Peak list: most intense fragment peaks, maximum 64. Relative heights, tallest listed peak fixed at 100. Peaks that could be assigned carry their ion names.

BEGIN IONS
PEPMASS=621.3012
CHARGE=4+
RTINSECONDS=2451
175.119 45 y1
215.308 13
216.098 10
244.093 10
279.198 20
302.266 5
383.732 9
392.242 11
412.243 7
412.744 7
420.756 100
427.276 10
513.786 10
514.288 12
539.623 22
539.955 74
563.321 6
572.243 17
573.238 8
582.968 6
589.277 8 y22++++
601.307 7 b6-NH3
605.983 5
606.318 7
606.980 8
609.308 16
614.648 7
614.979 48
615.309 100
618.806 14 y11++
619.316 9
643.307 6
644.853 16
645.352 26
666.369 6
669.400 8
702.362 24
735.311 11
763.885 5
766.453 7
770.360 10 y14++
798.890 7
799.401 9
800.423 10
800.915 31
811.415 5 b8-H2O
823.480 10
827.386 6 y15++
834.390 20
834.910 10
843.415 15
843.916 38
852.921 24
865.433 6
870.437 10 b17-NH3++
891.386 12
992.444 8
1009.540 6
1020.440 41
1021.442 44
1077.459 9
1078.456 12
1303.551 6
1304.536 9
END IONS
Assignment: KM[Oxidation]LGATNPNSSEPGSLRGDYCIR
Reliability: 35%
Competing matches: none close
Measured neutral mass: 2481.176 Da

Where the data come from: This sample is of Ectocarpus siliculosus origin. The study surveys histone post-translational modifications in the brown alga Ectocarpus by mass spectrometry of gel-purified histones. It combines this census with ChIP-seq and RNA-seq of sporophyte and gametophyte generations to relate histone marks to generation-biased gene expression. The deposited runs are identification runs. Recorded for this sample: strain: Ec32; material: histones from isolated nuclei; extract: acid-extracted histones, SDS-PAGE gel band, protease digest. Proteolysis was carried out with trypsin. Data were collected with HCD fragmentation on Q Exactive HF-X.